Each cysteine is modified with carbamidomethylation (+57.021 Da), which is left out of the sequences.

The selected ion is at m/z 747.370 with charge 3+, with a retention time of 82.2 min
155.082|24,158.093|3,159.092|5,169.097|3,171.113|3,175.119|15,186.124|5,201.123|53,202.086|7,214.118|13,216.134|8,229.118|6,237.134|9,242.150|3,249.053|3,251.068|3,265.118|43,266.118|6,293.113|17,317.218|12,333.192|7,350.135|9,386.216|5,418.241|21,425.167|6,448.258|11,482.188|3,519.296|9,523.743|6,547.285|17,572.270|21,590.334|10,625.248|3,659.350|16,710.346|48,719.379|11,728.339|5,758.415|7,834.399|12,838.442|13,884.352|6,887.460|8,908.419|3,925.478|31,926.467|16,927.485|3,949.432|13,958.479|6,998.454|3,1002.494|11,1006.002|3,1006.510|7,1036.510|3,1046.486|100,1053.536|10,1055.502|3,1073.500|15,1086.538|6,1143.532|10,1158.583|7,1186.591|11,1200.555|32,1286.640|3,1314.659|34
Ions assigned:
* 175.119 = y1
* 418.241 = y4
* 547.285 = y5
* 710.346 = y6
* 838.442 = y7
* 925.478 = y8
* 1053.536 = y9
* 1006.002 = y17²⁺
* 229.118 = b2
* 728.339 = b6
* 1073.500 = b9
* 1186.591 = b10
* 1314.659 = b11
* 158.093 = y1-NH3
* 1036.510 = y9-NH3
* 908.419 = b8-H2O
* 1055.502 = b9-H2O
* 201.123 = a2
* 350.135 = int(YEG)
* 1006.510 = y17²⁺ M+1
Putative IDs:
1. DINDNRPTFLQSKYEGSVR isolated at M+1 (confidence 0.80)
2. DINDNRPTFLQ(+0.98)SKYEGSVR (confidence 0.10)
Deamidation and a 13C precursor both add about 1 Da.
Source protein: Cadherin-17 (CDH17, Q12864) | Taxon: Homo sapiens

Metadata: Sample source (organism): Homo sapiens. Conditions of this sample: material: colon mucosa biopsy (sigmoid); clinical group: ulcerative colitis (non-inflamed tissue); method: nanoLC C18, Q Exactive Plus, positive DDA, label-free. Protein digestion was performed with trypsin. Fragmentation type: HCD.